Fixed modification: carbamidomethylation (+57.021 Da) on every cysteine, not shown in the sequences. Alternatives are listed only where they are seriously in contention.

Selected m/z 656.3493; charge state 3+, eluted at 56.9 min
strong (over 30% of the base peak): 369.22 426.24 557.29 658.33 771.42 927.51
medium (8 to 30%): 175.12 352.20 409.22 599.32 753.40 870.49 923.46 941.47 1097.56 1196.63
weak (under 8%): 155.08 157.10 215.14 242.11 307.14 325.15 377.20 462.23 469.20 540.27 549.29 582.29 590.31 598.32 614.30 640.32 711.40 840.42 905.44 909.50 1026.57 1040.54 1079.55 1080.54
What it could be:
1) IKDQNPGSTVGVLTMGPPR | 99%
Modified residues: none
Theoretical neutral mass: 1966.0306 Da
Precursor error: -2.3 ppm
From protein: Protein FixA (etfB, D8DYC5)
Residues: 52-70
Observed mass: 1966.026 Da
Order not shown by the fragments: I1-N5, P6-G7
Fragment annotation: 658.33 y6, 927.51 y9, 426.24 y4, 771.42 y7, 557.29 y5, 369.22 y3, 1097.56 b11, 599.32 b5, 1196.63 b12, 941.47 b9, 870.49 y8, 352.20 y3-NH3, 923.46 b9-H2O, 409.22 y4-NH3, 175.12 y1, 909.50 y9-H2O, 1026.57 y10, 582.29 b5-NH3, 1040.54 b10, 840.42 b8, 157.10 int. VG, 155.08 int. PG, 462.23 b9-H2O++, 215.14 int. LT, 549.29 b11++, 590.31 b12-NH3++, 1079.55 b11-H2O, 377.20 b7++, 242.11 int. PGS

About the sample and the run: The sample comes from Segatella baroniae B14. Conditions of this sample: strain: B14; material: cells; medium: M2-B. Proteins were proteolysed with trypsin. Mass spectrometer Q Exactive HF, fragmentation HCD.